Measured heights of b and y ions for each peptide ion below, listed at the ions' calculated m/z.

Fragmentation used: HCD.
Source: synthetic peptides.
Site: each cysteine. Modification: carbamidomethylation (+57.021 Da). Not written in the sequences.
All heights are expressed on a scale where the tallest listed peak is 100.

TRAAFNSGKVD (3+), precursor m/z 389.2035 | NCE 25
BEGIN PEAKS
* (134.045,9) (y1)
* (165.100,1) (b3^2)
* (200.619,3) (b4^2)
* (233.113,3) (y2)
* (253.134,5) (y5^2)
* (258.156,5) (b2)
* (274.153,3) (b5^2)
* (310.156,2) (y6^2)
* (329.193,12) (b3)
* (331.174,1) (b6^2)
* (361.208,6) (y3)
* (374.690,4) (b7^2)
* (400.230,100) (b4)
* (418.230,20) (y4)
* (505.262,27) (y5)
* (516.783,2) (b10^2)
* (547.299,43) (b5)
* (619.305,10) (y6)
* (661.342,12) (b6)
* (805.395,1) (b8)
END PEAKS

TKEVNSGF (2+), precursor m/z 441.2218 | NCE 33
BEGIN PEAKS
* (166.086,100) (y1)
* (223.108,33) (y2)
* (230.150,19) (b2)
* (286.656,2) (b5^2)
* (310.140,6) (y3)
* (330.172,2) (b6^2)
* (359.193,15) (b3)
* (424.183,6) (y4)
* (458.261,11) (b4)
* (523.251,2) (y5)
* (572.304,6) (b5)
* (659.336,3) (b6)
* (716.357,5) (b7)
* (780.389,3) (y7)
END PEAKS

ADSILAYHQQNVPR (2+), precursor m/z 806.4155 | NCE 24
BEGIN PEAKS
* (175.119,6) (y1)
* (187.071,2) (b2)
* (272.172,64) (y2)
* (274.103,19) (b3)
* (371.240,10) (y3)
* (387.187,23) (b4)
* (439.733,7) (y7^2)
* (485.283,13) (y4)
* (500.271,20) (b5)
* (521.265,10) (y8^2)
* (556.783,30) (y9^2)
* (571.309,22) (b6)
* (613.325,55) (y10^2)
* (621.299,3) (b11^2)
* (669.867,13) (y11^2)
* (713.383,94) (y12^2)
* (734.372,16) (b7)
* (741.400,52) (y6)
* (770.897,7) (y13^2)
* (871.431,26) (b8)
* (878.459,100) (y7)
* (999.489,15) (b9)
* (1041.522,75) (y8)
* (1112.560,68) (y9)
* (1127.548,11) (b10)
* (1225.644,35) (y10)
* (1241.591,7) (b11)
* (1340.659,40) (b12)
* (1437.712,2) (b13)
END PEAKS

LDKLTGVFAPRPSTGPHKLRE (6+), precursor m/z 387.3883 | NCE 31
BEGIN PEAKS
* (148.060,1) (y1)
* (229.118,2) (b2)
* (304.162,3) (y2)
* (341.703,14) (y5^2)
* (357.213,3) (b3)
* (364.221,1) (b7^2)
* (390.230,12) (y6^2)
* (417.246,17) (y3)
* (418.741,8) (y7^2)
* (426.574,3) (y11^3)
* (458.925,100) (y12^3)
* (469.264,4) (y8^2)
* (470.297,2) (b4)
* (482.604,32) (y13^3)
* (512.780,2) (y9^2)
* (514.288,1) (b15^3)
* (531.627,31) (y14^3)
* (545.341,29) (y4)
* (561.307,10) (y10^2)
* (571.345,1) (b5)
* (628.366,10) (b6)
* (639.357,1) (y11^2)
* (682.399,13) (y5)
* (687.884,11) (y12^2)
* (723.402,4) (y13^2)
* (727.435,11) (b7)
* (779.452,2) (y6)
* (796.936,1) (y14^2)
END PEAKS

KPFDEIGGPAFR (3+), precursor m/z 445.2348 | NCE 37
BEGIN PEAKS
* (175.119,36) (y1)
* (226.155,17) (b2)
* (245.642,66) (y4^2)
* (274.153,4) (y5^2)
* (322.187,28) (y2)
* (373.223,15) (b3)
* (393.224,80) (y3)
* (471.240,5) (b9^2)
* (488.250,20) (b4)
* (490.277,53) (y4)
* (547.299,26) (y5)
* (604.320,100) (y6)
* (617.293,69) (b5)
* (717.404,2) (y7)
* (730.377,3) (b6)
* (787.398,1) (b7)
* (844.420,2) (b8)
END PEAKS